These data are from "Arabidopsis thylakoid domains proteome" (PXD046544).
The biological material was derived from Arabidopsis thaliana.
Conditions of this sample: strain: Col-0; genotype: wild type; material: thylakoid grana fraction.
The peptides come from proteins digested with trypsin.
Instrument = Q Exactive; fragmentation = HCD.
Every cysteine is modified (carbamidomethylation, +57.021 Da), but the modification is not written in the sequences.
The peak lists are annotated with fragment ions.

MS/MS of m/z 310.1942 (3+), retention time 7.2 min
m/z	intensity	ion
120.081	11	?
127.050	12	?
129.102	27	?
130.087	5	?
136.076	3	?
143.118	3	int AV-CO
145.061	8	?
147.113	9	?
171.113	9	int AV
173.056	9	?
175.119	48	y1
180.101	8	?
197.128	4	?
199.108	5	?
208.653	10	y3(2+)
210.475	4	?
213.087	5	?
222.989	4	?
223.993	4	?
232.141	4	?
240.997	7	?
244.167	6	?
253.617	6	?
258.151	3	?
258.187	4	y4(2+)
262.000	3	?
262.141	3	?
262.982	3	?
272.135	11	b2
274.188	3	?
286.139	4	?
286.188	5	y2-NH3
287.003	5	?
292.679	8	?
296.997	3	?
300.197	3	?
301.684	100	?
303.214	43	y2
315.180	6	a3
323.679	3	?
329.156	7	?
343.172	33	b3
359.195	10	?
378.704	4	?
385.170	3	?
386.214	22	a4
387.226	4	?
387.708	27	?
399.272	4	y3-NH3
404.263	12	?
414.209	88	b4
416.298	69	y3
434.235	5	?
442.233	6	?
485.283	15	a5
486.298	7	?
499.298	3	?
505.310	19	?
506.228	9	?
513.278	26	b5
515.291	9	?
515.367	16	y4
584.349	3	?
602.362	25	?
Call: RDAAVLKR
Confidence: 0.99
PTMs: none
Theoretical neutral mass: 927.5614 Da
Precursor neutral mass: 927.561 Da